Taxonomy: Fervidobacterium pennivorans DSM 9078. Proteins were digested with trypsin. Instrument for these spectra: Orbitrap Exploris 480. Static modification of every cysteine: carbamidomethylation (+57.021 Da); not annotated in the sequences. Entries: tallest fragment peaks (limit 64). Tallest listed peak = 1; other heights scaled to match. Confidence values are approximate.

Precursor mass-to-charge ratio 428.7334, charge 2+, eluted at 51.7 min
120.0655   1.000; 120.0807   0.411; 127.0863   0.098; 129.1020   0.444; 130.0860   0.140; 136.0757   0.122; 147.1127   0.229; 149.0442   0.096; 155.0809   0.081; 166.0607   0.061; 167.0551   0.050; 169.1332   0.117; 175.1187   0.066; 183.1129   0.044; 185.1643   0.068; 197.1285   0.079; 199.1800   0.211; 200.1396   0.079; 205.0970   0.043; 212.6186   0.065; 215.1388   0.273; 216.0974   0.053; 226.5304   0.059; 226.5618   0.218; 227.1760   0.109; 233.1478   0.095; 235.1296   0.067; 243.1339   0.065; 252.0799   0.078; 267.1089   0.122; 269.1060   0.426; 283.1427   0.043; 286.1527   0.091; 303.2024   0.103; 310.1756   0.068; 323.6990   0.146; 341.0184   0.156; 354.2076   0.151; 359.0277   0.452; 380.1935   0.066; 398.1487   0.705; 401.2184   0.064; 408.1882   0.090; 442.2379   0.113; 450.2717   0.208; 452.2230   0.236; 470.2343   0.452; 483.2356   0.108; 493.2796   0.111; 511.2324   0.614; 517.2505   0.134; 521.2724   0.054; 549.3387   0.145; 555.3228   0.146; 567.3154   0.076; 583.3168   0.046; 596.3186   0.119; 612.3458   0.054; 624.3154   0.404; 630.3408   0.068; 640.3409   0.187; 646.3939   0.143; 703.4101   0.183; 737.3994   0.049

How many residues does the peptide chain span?
The peptide has 7 residues.

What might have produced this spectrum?
MHEILLT
ID confidence: very likely

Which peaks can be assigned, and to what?
- 120.0655: y1+
- 215.1388: y2-H2O+
- 233.1478: y2+
- 269.1060: b2+
- 354.2076: y6-H2O++
- 380.1935: int. HEI
- 398.1487: b3+
- 483.2356: a4+
- 493.2796: int. HEIL
- 511.2324: b4+
- 596.3186: a5+
- 624.3154: b5+
- 737.3994: b6+

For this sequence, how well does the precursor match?
theoretical_mz=428.7335; error=-0.2 ppm.

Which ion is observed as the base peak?
m/z 120.0655 is y1+: the last residue (T), charge 1+.